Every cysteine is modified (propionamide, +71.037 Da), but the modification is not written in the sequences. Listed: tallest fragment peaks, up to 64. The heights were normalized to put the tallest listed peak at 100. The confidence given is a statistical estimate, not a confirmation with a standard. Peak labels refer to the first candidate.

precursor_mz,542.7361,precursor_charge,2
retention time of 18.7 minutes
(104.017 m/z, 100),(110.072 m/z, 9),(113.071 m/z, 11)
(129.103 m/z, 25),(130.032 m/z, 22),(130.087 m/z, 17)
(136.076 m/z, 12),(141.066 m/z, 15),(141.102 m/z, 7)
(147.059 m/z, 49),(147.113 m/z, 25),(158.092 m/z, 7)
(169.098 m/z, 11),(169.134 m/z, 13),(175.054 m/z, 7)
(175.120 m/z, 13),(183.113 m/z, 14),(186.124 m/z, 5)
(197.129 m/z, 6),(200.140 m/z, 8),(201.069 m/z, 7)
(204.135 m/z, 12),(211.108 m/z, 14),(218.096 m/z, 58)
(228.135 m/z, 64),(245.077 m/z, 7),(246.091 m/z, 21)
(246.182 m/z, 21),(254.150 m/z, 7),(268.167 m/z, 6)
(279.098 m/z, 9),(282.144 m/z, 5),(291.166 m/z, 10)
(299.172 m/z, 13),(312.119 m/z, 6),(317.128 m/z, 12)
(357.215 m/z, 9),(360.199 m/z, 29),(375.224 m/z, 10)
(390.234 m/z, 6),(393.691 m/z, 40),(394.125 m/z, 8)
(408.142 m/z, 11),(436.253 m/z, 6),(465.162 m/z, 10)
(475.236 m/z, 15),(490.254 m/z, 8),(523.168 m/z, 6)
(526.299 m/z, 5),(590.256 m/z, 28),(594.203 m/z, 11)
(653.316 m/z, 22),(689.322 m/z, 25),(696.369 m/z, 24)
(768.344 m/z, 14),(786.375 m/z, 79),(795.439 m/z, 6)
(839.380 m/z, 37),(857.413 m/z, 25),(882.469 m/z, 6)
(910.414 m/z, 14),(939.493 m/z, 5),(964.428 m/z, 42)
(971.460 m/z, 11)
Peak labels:
218.096  a2
147.059  a1
839.380  y7
147.113  y1
129.103  y1-H2O
653.316  y5
246.182  y2
246.091  b2
130.087  y1-NH3
768.344  y6
910.414  y8
136.076  Imm-Y
317.128  b3
408.142  int YDE
375.224  y3
465.162  int ADYD
357.215  y3-H2O
490.254  y4
394.125  int DYD
523.168  int DYDE
Peptide call: CAADYDEVK, probability 99%
Elemental formula: C45H69N11O18S
Theoretical neutral mass: 1083.4543 Da
Precursor mass error: +3.1 ppm
Explained intensity: 34%
Cleavages seen: 8 of 8
Neutral mass: 1083.458 Da
Order taken from the database: none

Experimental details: The enzyme used for digestion was trypsin. Data were collected on Q Exactive.